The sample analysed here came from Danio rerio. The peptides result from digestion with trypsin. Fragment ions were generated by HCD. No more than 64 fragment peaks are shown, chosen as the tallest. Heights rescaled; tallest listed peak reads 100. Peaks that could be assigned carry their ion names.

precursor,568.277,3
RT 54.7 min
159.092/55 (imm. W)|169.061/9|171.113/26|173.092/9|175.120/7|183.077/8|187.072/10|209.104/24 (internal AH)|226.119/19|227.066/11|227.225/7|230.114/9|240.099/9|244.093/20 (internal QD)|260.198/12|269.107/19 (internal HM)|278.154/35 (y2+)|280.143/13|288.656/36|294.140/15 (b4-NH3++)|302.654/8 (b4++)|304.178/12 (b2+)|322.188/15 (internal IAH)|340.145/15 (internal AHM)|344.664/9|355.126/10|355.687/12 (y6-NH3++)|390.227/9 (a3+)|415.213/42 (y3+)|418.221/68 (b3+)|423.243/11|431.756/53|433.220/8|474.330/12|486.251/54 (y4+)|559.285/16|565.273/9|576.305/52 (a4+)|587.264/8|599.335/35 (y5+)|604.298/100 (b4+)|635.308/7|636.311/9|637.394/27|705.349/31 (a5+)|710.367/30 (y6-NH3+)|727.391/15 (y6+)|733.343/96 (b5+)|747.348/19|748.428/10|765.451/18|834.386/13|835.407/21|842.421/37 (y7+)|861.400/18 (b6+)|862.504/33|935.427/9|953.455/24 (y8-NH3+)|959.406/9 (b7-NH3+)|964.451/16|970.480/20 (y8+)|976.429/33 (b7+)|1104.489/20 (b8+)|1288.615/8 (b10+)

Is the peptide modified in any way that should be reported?
No modification to report.

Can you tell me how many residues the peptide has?
A total of 13 residues.

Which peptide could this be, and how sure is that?
#1 RFNWEQDQIAHMK	99%

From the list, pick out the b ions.
b2, b3, b4, b5, b6, b7, b8 and b10.

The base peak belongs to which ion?
At m/z 604.298 the ion is b4+, which denotes the first 4 residues (RFNW), charge 1+.

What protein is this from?
ATP-binding cassette sub-family F member 2 (abcf2a, F1QZ64), residues 324 to 336.